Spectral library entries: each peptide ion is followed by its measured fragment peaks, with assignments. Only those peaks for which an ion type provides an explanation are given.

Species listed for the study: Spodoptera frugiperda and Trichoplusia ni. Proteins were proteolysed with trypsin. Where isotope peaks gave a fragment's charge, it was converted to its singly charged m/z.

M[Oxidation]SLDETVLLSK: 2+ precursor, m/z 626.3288
129.103, int 106 = y1-H2O
147.113, int 244 = y1
207.080, int 399 = a2
234.145, int 446 = y2
235.075, int 531 = b2
330.149, int 76 = b3-H2O
347.229, int 429 = y3
348.161, int 136 = b3
460.312, int 272 = y4
559.385, int 118 = y5
660.430, int 158 = y6
771.466, int 88 = y7-H2O
789.473, int 301 = y7
904.500, int 1000 = y8
1104.625, int 310 = y10
How sure: firm, 99%

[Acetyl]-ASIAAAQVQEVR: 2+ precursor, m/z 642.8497
175.119, int 78 = y1
201.088, int 44 = b2
274.192, int 50 = y2
296.159, int 198 = b3-H2O
314.171, int 401 = b3
385.208, int 403 = b4
403.232, int 48 = y3
456.244, int 82 = b5
527.278, int 65 = b6
531.289, int 179 = y4
630.356, int 89 = y5
741.387, int 55 = y6-NH3
758.419, int 357 = y6
829.452, int 577 = y7
900.492, int 1000 = y8
971.529, int 838 = y9
How sure: firm, 99%